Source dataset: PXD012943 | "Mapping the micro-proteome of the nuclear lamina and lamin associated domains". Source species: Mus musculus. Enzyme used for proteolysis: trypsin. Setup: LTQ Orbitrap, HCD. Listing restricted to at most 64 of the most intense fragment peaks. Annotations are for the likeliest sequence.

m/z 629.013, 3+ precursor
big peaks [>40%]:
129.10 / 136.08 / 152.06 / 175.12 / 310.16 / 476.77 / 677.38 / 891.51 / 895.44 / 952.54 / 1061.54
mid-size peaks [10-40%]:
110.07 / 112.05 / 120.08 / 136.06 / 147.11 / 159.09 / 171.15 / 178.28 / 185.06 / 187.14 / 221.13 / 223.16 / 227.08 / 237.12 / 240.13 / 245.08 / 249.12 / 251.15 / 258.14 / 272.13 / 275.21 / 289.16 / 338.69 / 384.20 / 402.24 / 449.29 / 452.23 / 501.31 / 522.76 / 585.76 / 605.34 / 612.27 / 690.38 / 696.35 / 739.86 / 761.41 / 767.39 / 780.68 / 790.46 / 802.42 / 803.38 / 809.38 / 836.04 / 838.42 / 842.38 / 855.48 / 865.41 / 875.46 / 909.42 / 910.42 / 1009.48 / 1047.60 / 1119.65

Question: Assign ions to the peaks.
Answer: {"y1": 147.11, "y2": 275.21, "y6": 677.38, "y7": 790.46, "y8": 891.51, "y10": 1047.60, "b2": 251.15, "b4": 449.29, "b6": 696.35, "b7": 767.39, "b7++": 384.20, "b8": 838.42, "b9": 895.44, "y1-H2O": 129.10, "a2": 223.16, "internal GVT-H2O": 240.13, "internal GVT": 258.14, "imm(H)": 110.07}

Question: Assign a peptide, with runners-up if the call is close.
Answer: {"HIVVSC(cam)AAGVTISSVEKK": "99%"}

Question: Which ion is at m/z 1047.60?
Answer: Peak m/z 1047.60 -> y10: the last 10 residues (GVTISSVEKK), charge 1+.

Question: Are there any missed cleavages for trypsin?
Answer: 1, C-terminal to K17.